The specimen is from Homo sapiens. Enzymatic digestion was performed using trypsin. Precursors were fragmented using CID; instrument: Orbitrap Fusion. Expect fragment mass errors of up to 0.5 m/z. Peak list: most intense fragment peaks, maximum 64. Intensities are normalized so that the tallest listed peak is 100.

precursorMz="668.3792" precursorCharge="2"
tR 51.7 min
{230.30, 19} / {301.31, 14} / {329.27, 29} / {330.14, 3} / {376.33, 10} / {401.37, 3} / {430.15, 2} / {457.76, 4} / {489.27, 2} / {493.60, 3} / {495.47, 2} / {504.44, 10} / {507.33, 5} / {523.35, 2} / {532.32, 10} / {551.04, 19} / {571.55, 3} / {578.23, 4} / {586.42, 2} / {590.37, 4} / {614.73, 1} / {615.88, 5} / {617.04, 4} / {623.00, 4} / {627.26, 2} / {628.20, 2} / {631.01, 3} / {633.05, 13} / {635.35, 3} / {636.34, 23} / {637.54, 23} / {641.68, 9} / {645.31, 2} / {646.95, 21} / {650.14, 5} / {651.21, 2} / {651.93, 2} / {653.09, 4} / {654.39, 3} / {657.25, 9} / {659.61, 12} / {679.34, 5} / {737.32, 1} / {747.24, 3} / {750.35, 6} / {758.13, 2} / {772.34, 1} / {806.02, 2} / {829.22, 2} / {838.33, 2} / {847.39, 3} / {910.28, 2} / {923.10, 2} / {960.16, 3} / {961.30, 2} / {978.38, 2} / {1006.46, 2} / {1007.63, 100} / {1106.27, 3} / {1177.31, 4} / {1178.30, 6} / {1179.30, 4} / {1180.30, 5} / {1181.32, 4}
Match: (+229.16)-VPC(+57.02)ATAMK(+229.16) [0.99]
Modified residues: a TMT 6/10/11-plex tag on the N-terminus, carbamidomethylation on C3 and a TMT 6/10/11-plex tag on K8
Error: -1.3 ppm
From protein: RNA polymerase II-associated protein 1 (RPAP1, Q9BWH6)
Protein positions: 616-623
Taxon: Homo sapiens
Observed mass: 1334.744 Da
What each peak is:
a1: 301.31
b1: 329.27
y1: 376.33
y2-H2O: 489.27
y7 2+: 504.44
y2: 507.33
y3: 578.23
b4: 657.25
precursor-H2O 2+: 659.61
y4: 679.34
y5: 750.35
y7: 1007.63